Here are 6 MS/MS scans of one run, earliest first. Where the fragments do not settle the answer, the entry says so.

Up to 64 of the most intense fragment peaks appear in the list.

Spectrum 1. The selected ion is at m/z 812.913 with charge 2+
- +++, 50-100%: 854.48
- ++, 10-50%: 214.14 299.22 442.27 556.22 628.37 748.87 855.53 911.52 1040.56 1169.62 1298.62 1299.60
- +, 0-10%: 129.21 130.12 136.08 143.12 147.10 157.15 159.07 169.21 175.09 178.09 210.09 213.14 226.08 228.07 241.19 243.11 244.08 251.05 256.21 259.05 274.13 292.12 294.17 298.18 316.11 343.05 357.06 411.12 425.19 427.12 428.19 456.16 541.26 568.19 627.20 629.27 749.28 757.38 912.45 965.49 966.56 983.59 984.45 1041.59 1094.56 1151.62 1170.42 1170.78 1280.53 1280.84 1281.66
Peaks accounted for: 175.09 = y_1+ +R, 442.27 = y_4+ +GPL, 541.26 = y_5+ +V, 628.37 = y_6+ +S, 757.38 = y_7+ +E, 854.48 = y_8+ +P, 1040.56 = y_9+ +E(cam), 1169.62 = y_10+ +E, 1298.62 = y_11+ +E, 214.14 = b_3+ +VGG, 456.16 = b_5+ +LE, 425.19 = y_4-NH3+, 1151.62 = y_10-H2O+, 1280.53 = y_11-H2O+, 129.21 = a_2+, 299.22 = a_4+, 629.27 = y_6+ isotope, 855.53 = y_8+ isotope, 1041.59 = y_9+ isotope, 1299.60 = y_11+ isotope
Peptide call: VGGLEEE(cam)PESVGPLR (40%); else VGGLEE(cam)EPESVGPLR (35%); else other (25%)
The peaks do not settle the modification site.

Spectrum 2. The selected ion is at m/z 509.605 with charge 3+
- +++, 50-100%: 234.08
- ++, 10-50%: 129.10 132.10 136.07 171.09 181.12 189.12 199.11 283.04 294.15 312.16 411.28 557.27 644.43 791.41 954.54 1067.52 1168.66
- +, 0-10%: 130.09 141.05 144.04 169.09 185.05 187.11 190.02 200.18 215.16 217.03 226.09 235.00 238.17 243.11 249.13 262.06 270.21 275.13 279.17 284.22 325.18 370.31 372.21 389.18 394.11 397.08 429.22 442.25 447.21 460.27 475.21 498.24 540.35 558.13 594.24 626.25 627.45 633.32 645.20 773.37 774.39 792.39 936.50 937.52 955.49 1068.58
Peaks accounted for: 275.13 = y_2+ +KK, 389.18 = y_3+ +N, 557.27 = y_5+ +PA, 279.17 = y_5++, 644.43 = y_6+ +S, 791.41 = y_7+ +F, 954.54 = y_8+ +Y, 1168.66 = y_10+ +TI, 633.32 = y_11++ +P, 262.06 = b_2+ +(cam)-GF, 129.10 = y_1-H2O+, 372.21 = y_3-NH3+, 540.35 = y_5-NH3+, 773.37 = y_7-H2O+, 774.39 = y_7-NH3+, 936.50 = y_8-H2O+, 234.08 = a_2+, 1067.52 = b_9+ or y_9+, 136.07 = imm. Y, 558.13 = y_5+ isotope, 792.39 = y_7+ isotope, 955.49 = y_8+ isotope
Peptide call: (cam)-GFPTIYFSPANKK (70%); else other (30%)

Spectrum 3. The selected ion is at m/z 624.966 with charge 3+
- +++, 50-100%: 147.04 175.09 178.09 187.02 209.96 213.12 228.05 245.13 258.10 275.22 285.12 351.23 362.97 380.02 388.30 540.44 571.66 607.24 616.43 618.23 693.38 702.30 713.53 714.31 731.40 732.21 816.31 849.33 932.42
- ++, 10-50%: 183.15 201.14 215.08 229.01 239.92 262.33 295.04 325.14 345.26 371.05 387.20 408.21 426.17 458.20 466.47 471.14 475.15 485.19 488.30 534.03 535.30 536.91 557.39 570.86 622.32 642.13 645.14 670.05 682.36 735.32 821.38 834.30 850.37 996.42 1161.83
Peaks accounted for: 175.09 = y_1+ +R, 488.30 = y_4+ +LIS, 616.43 = y_5+ +Q, 731.40 = y_6+ +D, 471.14 = y_8++ +PL, 557.39 = y_9++ +D(cam), 622.32 = y_10++ +E, 258.10 = b_2+ +KE, 932.42 = b_7+, 571.66 = b_9++ +PL, 693.38 = b_11++ +DQ, 345.26 = a_3+
Peptide call: KEDEEED(cam)PLDQLISR (30%); else KEDEE(cam)EDPLDQLISR (10%); else KEDEEE(cam)DPLDQLISR (10%); else KEDE(cam)EEDPLDQLISR (5%); else other (45%)
The peaks do not settle the modification site.

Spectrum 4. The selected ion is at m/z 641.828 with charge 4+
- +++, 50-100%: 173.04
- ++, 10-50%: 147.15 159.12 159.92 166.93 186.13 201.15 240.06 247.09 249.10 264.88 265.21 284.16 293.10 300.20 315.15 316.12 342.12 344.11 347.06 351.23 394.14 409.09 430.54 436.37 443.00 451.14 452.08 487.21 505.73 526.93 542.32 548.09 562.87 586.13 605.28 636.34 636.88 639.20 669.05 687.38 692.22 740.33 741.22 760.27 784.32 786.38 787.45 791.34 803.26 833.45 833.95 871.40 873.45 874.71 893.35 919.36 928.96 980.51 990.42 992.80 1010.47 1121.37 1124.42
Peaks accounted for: 147.15 = y_1+ +K, 351.23 = y_3+ +FG, 873.45 = y_7+, 1010.47 = y_8+ +H, 505.73 = y_8++, 1124.42 = y_9+ +N, 562.87 = y_9++, 740.33 = y_12++ +ELL, 833.45 = y_13++ +W, 201.15 = b_2+ +TV, 315.15 = b_4+ +GG, 687.38 = b_7+ +KED, 786.38 = b_8+ +V, 186.13 = y_2-H2O+, 784.32 = y_6-H2O+, 173.04 = a_2+, 159.12 = imm. W
Peptide call: TVGGKEDVIWELLNHAQEH(cam)FGK (50%); else TVGGKEDVIWELLNHAQE(cam)HFGK (20%); else TVGGKEDVIWELLNH(cam)AQEHFGK (5%); else other (25%)
The peaks do not settle the modification site.

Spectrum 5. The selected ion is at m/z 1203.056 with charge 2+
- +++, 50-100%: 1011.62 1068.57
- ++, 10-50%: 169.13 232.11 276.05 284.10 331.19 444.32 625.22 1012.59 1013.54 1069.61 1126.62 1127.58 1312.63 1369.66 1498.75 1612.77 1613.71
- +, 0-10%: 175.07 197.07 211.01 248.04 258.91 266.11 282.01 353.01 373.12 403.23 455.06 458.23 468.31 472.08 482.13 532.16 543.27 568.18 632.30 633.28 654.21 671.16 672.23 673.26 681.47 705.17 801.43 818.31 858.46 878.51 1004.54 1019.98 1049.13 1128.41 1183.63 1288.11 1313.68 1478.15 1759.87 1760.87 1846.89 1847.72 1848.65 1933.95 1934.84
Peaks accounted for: 175.07 = y_1+ +R, 232.11 = y_2+ +G, 331.19 = y_3+ +V, 444.32 = y_4+ +I, 543.27 = y_5+ +V, 801.43 = y_7+ +EE, 1011.62 = y_9+ +PL, 1126.62 = y_10+ +D, 1312.63 = y_11+ +W, 1498.75 = y_12+ +E(cam), 1612.77 = y_13+ +N, 1759.87 = y_14+ +F, 1846.89 = y_15+ +S, 1933.95 = y_16+ +S, 276.05 = b_2+ +DC(cam), 373.12 = b_3+ +P, 472.08 = b_4+ +V, 248.04 = a_2+, 1012.59 = y_9+ isotope, 1127.58 = y_10+ isotope, 1313.68 = y_11+ isotope, 1613.71 = y_13+ isotope, 1760.87 = y_14+ isotope, 1847.72 = y_15+ isotope, 1934.84 = y_16+ isotope
Peptide call: DC(cam)PVSSFNE(cam)WDPLEEVIVGR (60%); else DC(cam)PVSSFNEWD(cam)PLEEVIVGR (5%); else DC(cam)PVSSFNEWDPLE(cam)EVIVGR (5%); else other (30%)
The peaks do not settle the modification site.

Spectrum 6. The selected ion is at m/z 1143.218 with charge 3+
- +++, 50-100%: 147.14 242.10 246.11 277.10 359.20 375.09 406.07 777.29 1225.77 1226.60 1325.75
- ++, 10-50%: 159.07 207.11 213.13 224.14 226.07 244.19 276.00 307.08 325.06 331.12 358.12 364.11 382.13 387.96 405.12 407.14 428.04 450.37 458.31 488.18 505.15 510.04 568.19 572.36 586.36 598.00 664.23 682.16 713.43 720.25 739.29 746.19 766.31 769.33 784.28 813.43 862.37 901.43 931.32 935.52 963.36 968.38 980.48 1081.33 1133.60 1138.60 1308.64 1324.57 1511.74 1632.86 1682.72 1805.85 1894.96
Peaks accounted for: 147.14 = y_1+ +K, 246.11 = y_2+ +V, 359.20 = y_3+ +L, 458.31 = y_4+ +V, 586.36 = y_5+ +Q, 862.37 = y_7+ +EF, 1138.60 = y_9+ +FE, 1225.77 = y_10+ +S, 1324.57 = y_11+ +V, 1682.72 = y_14+ +DGE(cam), 242.10 = b_3+ +GPS, 813.43 = b_8+, 931.32 = b_17++
Peptide call: GPSTLDELFEELDKNGDGE(cam)VSFEEFQVLVK (10%); else GPSTLDELFEELD(cam)KNGDGEVSFEEFQVLVK (5%); else GPSTLDELFE(cam)ELDKNGDGEVSFEEFQVLVK (5%); else GPSTLDELFEE(cam)LDKNGDGEVSFEEFQVLVK (5%); else other (75%)
The peaks do not settle the modification site.

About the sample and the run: The peptides result from digestion with trypsin. These are HCD spectra. Expect fragment mass errors of up to 0.5 m/z.